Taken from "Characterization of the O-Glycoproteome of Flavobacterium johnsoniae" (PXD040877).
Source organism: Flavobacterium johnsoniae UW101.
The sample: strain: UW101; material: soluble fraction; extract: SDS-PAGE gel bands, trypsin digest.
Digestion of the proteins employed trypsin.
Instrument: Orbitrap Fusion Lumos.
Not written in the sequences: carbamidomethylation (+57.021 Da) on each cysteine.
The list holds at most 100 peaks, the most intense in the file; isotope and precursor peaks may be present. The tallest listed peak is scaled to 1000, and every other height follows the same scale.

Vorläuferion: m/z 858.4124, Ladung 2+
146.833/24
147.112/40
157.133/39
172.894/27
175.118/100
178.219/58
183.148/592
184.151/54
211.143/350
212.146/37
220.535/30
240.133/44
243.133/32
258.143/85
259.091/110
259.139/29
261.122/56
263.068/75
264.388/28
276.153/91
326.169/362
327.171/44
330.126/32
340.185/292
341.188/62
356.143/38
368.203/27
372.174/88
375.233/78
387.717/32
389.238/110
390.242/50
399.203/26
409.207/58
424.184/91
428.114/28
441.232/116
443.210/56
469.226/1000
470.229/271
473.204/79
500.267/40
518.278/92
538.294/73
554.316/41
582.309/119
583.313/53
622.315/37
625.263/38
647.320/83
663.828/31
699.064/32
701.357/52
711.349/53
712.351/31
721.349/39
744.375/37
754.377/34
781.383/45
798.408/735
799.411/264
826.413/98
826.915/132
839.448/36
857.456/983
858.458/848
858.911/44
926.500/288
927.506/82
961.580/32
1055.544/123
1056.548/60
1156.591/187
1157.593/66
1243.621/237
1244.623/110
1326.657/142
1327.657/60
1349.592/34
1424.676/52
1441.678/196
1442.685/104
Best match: (+26)-ALDM(ox)STEKPYYVTR (confidence 0.90)
Calculated monoisotopic mass: 1714.8236 Da
Taxon: Flavobacterium johnsoniae
Measured neutral mass: 1714.810 Da
Residues whose order the peaks leave open: A1-L2, V12-T13
Peaks accounted for:
y(6)	798.408
a(2)	183.148
b(3)	326.169
b(2)	211.143
y(7)	926.500
y(6)+i	799.411
y(10)	1243.621
y(12)-CH4SO	1441.678
y(9)	1156.591
y(11)-CH4SO	1326.657
p-CH4SO^2+i	826.915
y(8)	1055.544
y(10)+i	1244.623
y(12)-CH4SO+i	1442.685
y(1)	175.118
p-CH4SO^2	826.413
internal PYY	424.184
internal EK	258.143
y(7)+i	927.506
b(4)	473.204
y(3)	375.233
internal DM(ox)	263.068
y(4)	538.294
y(9)+i	1157.593
y(8)+i	1056.548
y(11)-CH4SO+i	1327.657
b(4)-CH4SO	409.207
internal PY	261.122
a(2)+i	184.151
y(5)	701.357
y(6)-NH3	781.383
b(3)+i	327.171
internal EK-H2O	240.133
y(10)^2	622.315
b(2)+i	212.146
y(2)-NH3	259.139